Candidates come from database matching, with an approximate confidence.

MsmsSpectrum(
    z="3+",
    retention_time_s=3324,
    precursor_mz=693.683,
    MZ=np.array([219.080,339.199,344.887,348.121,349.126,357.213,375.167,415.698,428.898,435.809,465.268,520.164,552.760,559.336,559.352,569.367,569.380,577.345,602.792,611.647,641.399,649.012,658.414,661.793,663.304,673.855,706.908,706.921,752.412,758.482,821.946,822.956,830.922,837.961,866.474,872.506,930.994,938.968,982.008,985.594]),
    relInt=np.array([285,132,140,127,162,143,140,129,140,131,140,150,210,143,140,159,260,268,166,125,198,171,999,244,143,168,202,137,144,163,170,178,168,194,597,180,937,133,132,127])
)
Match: SMEGDFMKPAIDVVDKLLA
P(correct): 90%
Modified residues: none | Formula: C92H151N21O29S2 | Intensity explained: 57% | Bonds covered: 13 of 18 | Protein: Retinoid-inducible serine carboxypeptidase (Scpep1, Q920A5) | Position in protein: 340-358 | Observed mass: 2078.027 Da
Annotated peaks: y5 at 559.352, y6 at 658.414, y8 at 872.506, y9 at 985.594, y11²⁺ at 577.345, y12²⁺ at 641.399, y13²⁺ at 706.908, y15²⁺ at 837.961, y16²⁺ at 866.474, y17²⁺ at 930.994, b2 at 219.080, b3 at 348.121, b5 at 520.164, b12²⁺ at 661.793, b17²⁺ at 938.968, int(DKL) at 357.213

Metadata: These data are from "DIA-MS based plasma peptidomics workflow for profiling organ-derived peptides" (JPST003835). Taxon: Mus musculus. Keep in mind that nobody digested this sample with a protease before measuring it. The data come from timsTOF HT.